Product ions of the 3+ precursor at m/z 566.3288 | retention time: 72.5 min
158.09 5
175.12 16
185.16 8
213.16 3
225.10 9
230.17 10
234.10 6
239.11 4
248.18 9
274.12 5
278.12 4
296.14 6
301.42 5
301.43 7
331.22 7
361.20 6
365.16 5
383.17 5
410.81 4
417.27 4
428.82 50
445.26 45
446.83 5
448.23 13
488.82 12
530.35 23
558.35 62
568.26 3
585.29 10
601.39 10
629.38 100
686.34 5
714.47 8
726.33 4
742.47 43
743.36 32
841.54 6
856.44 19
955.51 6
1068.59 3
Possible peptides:
1. [+229.1629]-TNLALVIGTHSWR - 99%
Modifications: a TMT 6/10/11-plex tag on the N-terminus; Elemental formula: C74[13C]4H126N21[15N]O20; Calculated monoisotopic mass: 1695.9623 Da; Precursor error: +1.3 ppm; Explained intensity: 83%; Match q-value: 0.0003
Marked peaks: 175.12 = y(1); 361.20 = y(2); 448.23 = y(3); 585.29 = y(4); 686.34 = y(5); 743.36 = y(6); 856.44 = y(7); 955.51 = y(8); 1068.59 = y(9); 331.22 = b(1); 445.26 = b(2); 558.35 = b(3); 629.38 = b(4); 742.47 = b(5); 841.54 = b(6); 158.09 = y(1)-17; 568.26 = y(4)-17; 726.33 = y(6)-17; 417.27 = a(2); 530.35 = a(3); 601.39 = a(4); 714.47 = a(5); 185.16 = int LV-28; 213.16 = int LV; 225.10 = int HS; 239.11 = int TH; 274.12 = int SW; 278.12 = int GTH-18; 296.14 = int GTH; 383.17 = int GTHS; 230.17 = cleaved tag

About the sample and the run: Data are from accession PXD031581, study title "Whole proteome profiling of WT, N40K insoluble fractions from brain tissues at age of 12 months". The sample comes from Mus musculus. Experimental condition: run type: fraction series; material: hippocampus; time: 12 months of age; extract: RIPA-insoluble fraction (8 M urea, 2% SDS); tmt mix: wild type and N40K transgenic; fraction: 34. Digestion enzyme: trypsin. Setup: Q Exactive HF, HCD.